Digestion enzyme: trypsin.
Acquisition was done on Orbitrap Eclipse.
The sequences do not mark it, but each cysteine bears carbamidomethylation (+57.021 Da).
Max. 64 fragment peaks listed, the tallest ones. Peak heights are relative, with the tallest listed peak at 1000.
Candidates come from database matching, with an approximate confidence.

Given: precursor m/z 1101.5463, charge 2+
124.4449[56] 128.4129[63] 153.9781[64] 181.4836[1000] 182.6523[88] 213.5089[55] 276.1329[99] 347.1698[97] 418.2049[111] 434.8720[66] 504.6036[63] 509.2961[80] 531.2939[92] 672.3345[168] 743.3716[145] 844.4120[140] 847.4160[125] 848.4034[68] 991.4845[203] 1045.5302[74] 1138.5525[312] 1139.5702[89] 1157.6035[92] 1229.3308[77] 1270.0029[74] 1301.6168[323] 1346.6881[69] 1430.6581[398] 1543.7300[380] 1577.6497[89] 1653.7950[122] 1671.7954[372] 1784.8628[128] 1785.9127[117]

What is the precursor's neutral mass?
A neutral mass of 2201.078 Da follows from (m/z − 1.00728) × 2.

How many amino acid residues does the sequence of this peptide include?
20 amino acid residues.

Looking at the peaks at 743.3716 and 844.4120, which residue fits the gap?
The separation is 101.0404, consistent with threonine (T) at residue mass 101.0477.

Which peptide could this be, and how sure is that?
1. AGFAALQLEYFFTAGPDEVR - 99%

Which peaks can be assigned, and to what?
* 276.1329 = b3
* 347.1698 = b4
* 418.2049 = b5
* 531.2939 = b6
* 672.3345 = y6
* 743.3716 = y7
* 844.4120 = y8
* 991.4845 = y9
* 1138.5525 = y10
* 1301.6168 = y11
* 1430.6581 = y12
* 1543.7300 = y13
* 1653.7950 = y14-18
* 1671.7954 = y14
* 1784.8628 = y15

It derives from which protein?
Obg-like ATPase 1 (OLA1, Q9NTK5), residues 298 to 317.

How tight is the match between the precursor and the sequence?
Using the theoretical m/z of 1101.5469, one obtains an error of -0.6 ppm.

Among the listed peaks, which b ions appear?
b3, b4, b5 and b6.

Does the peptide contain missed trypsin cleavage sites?
Zero missed sites.